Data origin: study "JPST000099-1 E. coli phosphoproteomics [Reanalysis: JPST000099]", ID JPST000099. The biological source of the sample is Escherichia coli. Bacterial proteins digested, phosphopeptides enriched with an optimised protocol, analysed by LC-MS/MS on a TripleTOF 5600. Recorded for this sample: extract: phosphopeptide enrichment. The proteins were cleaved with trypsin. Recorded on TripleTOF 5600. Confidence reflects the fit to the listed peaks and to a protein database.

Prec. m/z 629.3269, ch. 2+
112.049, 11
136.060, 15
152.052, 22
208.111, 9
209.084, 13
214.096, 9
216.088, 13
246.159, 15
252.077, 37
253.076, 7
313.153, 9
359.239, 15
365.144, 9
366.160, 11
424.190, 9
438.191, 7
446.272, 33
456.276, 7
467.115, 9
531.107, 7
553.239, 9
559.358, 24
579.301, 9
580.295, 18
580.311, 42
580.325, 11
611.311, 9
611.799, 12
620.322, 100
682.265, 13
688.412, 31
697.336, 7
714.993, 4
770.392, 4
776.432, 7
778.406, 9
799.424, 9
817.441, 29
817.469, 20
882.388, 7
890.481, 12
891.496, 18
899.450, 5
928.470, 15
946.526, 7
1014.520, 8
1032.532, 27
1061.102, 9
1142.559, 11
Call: QPSQEELSIAR (prob. 99%)
PTMs: none
Calculated mass: 1256.6361 Da
Mass error: +2.5 ppm
Intensity explained: 47%
Bonds covered: 8 of 10
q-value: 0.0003
Residues whose order the peaks leave open: Q1-P2, A10-R11
Ions assigned:
b2-H2O 208.11
y2 246.16
b3 313.15
y3 359.24
b4-NH3 424.19
y4 446.27
y5 559.36
precursor-H2O++ 620.32
b6-NH3 682.27
y6 688.41
y7-H2O 799.42
y7 817.44
b8-NH3 882.39
y8-NH3 928.47
y9-H2O 1014.52
y9 1032.53